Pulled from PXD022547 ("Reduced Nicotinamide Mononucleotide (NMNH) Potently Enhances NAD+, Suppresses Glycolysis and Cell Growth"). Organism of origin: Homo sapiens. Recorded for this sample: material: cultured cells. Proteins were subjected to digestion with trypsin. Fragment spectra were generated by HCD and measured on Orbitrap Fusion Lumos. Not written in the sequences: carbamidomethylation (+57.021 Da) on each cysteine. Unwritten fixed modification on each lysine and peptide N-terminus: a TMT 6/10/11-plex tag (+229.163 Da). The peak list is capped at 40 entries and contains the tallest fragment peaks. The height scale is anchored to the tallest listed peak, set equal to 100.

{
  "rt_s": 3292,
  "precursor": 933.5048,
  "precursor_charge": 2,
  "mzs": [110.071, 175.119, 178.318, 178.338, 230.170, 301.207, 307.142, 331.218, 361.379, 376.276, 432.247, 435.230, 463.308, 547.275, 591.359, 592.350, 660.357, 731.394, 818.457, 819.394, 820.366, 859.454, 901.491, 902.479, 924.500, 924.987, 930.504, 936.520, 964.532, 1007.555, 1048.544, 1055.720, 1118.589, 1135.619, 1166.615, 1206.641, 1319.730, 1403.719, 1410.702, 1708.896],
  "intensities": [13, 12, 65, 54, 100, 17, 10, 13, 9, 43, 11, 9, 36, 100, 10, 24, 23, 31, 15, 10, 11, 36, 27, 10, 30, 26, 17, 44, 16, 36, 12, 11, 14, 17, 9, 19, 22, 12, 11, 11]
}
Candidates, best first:
  AMDLAQAGSTVESK (confidence 0.99)
Elemental formula: C73[13C]8H138N18[15N]2O27S | Theoretical neutral mass: 1864.9970 Da | Intensity explained: 61% | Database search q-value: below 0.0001 | Species: Homo sapiens | Measured neutral mass: 1864.995 Da
What each peak is: y1 (376.276), y2 (463.308), y3 (592.350), y7 (936.520), y8 (1007.555), y9 (1135.619), y11 (1319.730), b1 (301.207), b2 (432.247), b3 (547.275), b4 (660.357), b5 (731.394), b6 (859.454), y9-NH3 (1118.589), precursor-H2O(2+) (924.500), precursor-NH3(2+) (924.987), tag ion (230.170)